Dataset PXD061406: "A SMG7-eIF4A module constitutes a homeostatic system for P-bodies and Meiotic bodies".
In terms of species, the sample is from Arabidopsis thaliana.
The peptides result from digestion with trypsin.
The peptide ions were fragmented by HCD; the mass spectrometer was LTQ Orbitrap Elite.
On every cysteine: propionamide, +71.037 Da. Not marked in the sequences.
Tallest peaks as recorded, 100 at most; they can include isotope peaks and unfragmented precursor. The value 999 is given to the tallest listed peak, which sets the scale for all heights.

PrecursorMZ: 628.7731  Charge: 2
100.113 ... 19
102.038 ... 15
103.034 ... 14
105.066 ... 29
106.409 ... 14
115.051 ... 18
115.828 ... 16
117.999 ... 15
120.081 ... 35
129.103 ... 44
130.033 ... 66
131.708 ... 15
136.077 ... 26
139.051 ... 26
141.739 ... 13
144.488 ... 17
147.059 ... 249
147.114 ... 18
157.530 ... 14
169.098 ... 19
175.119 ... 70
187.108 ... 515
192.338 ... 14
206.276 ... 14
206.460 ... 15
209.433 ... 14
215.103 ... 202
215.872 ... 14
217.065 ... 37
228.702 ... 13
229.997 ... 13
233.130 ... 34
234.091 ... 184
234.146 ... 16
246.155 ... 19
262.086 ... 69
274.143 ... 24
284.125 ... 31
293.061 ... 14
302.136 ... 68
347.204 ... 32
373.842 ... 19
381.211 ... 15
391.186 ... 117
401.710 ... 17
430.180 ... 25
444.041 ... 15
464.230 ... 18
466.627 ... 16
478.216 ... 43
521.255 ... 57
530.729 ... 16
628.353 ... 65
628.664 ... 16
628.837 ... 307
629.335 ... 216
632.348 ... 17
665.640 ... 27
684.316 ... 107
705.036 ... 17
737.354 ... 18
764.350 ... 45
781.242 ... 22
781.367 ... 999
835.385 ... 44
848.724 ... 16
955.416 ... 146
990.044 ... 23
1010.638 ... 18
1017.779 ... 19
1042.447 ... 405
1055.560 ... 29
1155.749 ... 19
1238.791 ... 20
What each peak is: 175.119 [y1+ +R], 246.155 [y2+ +A], 347.204 [y3+ +T], 521.255 [y4+ +C], 684.316 [y5+ +Y], 781.367 [y6+ +P], 391.186 [y6++], 955.416 [y7+ +C], 478.216 [y7++], 1042.447 [y8+ +S], 215.103 [b2+ +DV], 302.136 [b3+ +S], 764.350 [y6-NH3+], 284.125 [b3-H2O+], 187.108 [a2+], 274.143 [a3+], 234.091 [int(SC-CO)], 262.086 [int(SC)], 136.077 [Y immonium]
Candidate: DVSCPYCTAR (99%)
Molecular formula: C51H81N15O18S2; Precursor error: -0.7 ppm; Intensity explained: 63%